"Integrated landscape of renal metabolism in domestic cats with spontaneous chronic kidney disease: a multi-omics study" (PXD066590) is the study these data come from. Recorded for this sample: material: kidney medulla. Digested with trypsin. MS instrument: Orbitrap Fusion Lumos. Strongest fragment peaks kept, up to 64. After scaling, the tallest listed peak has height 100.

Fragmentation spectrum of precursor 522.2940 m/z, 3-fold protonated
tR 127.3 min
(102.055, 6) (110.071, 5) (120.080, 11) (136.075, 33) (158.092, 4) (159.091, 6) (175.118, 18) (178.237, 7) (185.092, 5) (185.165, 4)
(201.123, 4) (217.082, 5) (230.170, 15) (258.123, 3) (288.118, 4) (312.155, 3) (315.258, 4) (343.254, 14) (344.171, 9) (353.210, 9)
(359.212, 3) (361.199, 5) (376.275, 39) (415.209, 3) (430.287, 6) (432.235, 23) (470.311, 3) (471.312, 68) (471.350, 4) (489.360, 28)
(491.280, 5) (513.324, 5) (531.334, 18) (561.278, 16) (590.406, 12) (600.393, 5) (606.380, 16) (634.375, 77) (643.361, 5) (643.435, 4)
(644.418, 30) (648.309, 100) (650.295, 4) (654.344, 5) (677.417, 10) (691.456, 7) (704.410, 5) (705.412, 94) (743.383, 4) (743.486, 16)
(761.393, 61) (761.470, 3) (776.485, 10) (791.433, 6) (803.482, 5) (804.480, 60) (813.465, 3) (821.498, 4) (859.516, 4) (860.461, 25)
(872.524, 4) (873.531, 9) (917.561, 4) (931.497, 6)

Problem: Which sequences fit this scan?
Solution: (+229.16)-LQYAVISEAWR
Match confidence: almost certain, 99%
Other possibilities: none in contention

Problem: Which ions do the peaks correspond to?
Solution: {"648.309": "y(5)", "705.412": "b(4)", "634.375": "b(3)", "471.312": "b(2)", "761.393": "y(6)", "804.480": "b(5)", "136.075": "immonium Y", "860.461": "y(7)", "432.235": "y(3)", "175.118": "y(1)", "606.380": "a(3)", "561.278": "y(4)", "230.170": "tag ion", "343.254": "b(1)", "776.485": "a(5)", "677.417": "a(4)", "344.171": "y(2)-17", "102.055": "immonium E", "159.091": "immonium W", "931.497": "y(8)", "361.199": "y(2)", "217.082": "internal SE", "201.123": "internal IS", "288.118": "internal SEA", "917.561": "b(6)", "743.383": "y(6)-18", "315.258": "a(1)", "158.092": "y(1)-17", "415.209": "y(3)-17", "258.123": "internal AW"}

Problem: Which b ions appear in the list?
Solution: b1, b2, b3, b4, b5 and b6.

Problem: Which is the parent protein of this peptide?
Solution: Crystallin lambda 1 (CRYL1, A0ABI7YSK2), residues 198 to 208.